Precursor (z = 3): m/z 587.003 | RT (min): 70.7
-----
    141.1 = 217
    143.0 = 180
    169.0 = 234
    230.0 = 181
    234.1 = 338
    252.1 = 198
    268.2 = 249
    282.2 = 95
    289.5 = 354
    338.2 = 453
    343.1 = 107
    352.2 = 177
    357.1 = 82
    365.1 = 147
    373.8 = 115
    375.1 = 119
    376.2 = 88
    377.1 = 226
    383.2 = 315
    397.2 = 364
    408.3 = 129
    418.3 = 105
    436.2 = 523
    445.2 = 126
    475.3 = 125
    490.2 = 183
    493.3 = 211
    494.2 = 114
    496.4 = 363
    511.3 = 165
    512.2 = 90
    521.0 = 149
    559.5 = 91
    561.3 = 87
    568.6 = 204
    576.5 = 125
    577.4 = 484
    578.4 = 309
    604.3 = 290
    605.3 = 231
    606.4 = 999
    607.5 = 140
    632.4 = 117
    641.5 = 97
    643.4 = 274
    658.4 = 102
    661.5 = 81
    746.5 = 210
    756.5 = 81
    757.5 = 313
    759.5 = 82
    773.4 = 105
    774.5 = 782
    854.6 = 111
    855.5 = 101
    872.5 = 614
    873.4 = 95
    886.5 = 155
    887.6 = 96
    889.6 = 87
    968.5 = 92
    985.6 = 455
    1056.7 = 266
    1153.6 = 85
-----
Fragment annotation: 268.2 (y2), 383.2 (y3), 496.4 (y4), 643.4 (y5), 757.5 (y6), 872.5 (y7), 985.6 (y8), 1056.7 (y9), 1153.6 (y10), 577.4 (y10 2+), 436.2 (b4), 606.4 (b6), 352.2 (b7 2+), 774.5 (b8), 632.4 (b12 2+), 746.5 (b14 2+), 968.5 (y8-NH3), 418.3 (b4-H2O), 475.3 (b5-H2O), 756.5 (b8-H2O), 143.0 (a2), 408.3 (a4), 493.3 (b5 or y8 2+), 607.5 (b6 13C), 873.4 (y7 13C)
Possible identities:
  GLK(+8.01)EGIPALDNFLDK(+8.01)L: 99%
PTMs: a heavy SILAC label on K3 and a heavy SILAC label on K15
Chemical formula: C68[13C]12H131N15[15N]4O24
Monoisotopic mass: 1757.9898 Da
Matched intensity: 53%
From protein: Elongation factor 2 (EEF2, P13639)
Position in protein: 843-858
Protein's organism: Homo sapiens
Measured neutral mass: 1757.987 Da

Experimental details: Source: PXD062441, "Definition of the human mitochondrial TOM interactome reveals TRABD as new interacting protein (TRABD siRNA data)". The sample material stems from Homo sapiens. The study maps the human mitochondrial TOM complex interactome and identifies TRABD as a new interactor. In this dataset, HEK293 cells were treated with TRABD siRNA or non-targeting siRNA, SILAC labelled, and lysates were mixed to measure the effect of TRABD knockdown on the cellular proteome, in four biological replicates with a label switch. The sample: strain: HEK293 Flp-In T-REx; material: whole cell lysate; medium: SILAC DMEM high glucose with 10% dialyzed FBS; time: 72 h after siRNA transfection; silac mix: TRABD siRNA versus non-targeting siRNA. Proteins were cut into peptides with trypsin. Instrument: Orbitrap Ascend (fragmentation by HCD). Low-resolution MS/MS; allow 0.5 m/z on fragment masses.